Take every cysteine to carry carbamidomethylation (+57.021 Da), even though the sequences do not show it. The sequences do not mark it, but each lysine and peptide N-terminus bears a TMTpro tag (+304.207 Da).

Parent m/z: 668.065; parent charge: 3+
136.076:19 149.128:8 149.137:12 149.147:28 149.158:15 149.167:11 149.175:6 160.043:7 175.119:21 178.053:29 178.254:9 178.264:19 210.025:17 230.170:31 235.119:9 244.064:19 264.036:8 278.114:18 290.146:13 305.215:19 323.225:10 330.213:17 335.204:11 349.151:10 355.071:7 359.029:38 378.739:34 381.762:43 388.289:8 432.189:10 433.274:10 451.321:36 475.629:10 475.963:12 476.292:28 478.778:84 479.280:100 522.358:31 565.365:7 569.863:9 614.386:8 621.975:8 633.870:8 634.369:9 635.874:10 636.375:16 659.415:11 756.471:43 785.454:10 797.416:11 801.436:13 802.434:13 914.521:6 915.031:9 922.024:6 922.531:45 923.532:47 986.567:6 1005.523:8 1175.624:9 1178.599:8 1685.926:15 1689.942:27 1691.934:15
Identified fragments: 451.321 is y1; 565.365 is y2; 785.454 is y8 2+; 433.274 is b1; 1005.523 is b6; 305.215 is cleaved tag
Match: QSEQVEKNK
Assignment confidence: 90%
Other candidates: none
Modified residues: only the fixed ones
Molecular formula: C68[13C]21H151N17[15N]6O27
Source protein: Clathrin light chain B (Cltb, Q6IRU5)
Residues: 143-151
Taxon: Mus musculus
Neutral mass: 2001.173 Da
Stretches of unproven order: S2-E6

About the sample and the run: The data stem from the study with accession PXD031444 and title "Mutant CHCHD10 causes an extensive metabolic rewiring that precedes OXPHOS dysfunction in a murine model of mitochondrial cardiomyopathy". Organism of origin: Mus musculus. Sample details: material: heart. The proteins had been digested by trypsin. Acquisition details: instrument Orbitrap Fusion Lumos, fragmentation HCD.